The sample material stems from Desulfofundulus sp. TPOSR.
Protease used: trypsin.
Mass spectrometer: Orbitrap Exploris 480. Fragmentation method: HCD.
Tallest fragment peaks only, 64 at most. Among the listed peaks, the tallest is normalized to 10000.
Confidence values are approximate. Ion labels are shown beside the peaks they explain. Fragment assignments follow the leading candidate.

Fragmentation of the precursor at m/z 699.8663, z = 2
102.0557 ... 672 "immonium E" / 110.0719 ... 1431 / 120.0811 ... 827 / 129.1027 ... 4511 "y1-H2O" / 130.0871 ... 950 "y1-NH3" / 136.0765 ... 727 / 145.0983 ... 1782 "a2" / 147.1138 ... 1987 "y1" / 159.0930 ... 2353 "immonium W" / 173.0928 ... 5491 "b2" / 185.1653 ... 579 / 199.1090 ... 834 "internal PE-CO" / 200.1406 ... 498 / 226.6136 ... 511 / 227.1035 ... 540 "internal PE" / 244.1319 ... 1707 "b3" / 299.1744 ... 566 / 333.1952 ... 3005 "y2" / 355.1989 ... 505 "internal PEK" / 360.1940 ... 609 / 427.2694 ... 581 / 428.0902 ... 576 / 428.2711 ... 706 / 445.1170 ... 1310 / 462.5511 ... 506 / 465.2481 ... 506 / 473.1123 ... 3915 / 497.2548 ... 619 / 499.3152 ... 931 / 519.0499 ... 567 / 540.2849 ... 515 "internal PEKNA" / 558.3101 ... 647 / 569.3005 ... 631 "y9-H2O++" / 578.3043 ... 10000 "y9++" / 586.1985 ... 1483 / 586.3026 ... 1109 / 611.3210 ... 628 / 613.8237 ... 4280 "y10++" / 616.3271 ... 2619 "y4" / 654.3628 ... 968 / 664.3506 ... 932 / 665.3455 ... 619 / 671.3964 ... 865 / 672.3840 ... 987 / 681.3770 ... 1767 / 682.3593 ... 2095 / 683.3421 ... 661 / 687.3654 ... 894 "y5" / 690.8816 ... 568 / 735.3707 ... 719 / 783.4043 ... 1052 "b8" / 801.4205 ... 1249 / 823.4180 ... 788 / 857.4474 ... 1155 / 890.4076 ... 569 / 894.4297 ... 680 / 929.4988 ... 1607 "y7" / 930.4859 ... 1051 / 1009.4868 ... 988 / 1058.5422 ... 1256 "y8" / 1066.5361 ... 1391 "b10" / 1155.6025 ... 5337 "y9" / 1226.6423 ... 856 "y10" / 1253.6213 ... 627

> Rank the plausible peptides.
1. TAAPEKNAPWWK - 99%

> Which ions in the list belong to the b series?
b2, b3, b8 and b10.

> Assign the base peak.
m/z 578.3043 is labelled y9++, which refers to the last 9 residues (PEKNAPWWK), charge 2+.

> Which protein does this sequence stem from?
FecR family protein (SAMN02745219_00178, A0A1M6AKB5, Desulfofundulus thermosubterraneus), residues 365 to 376.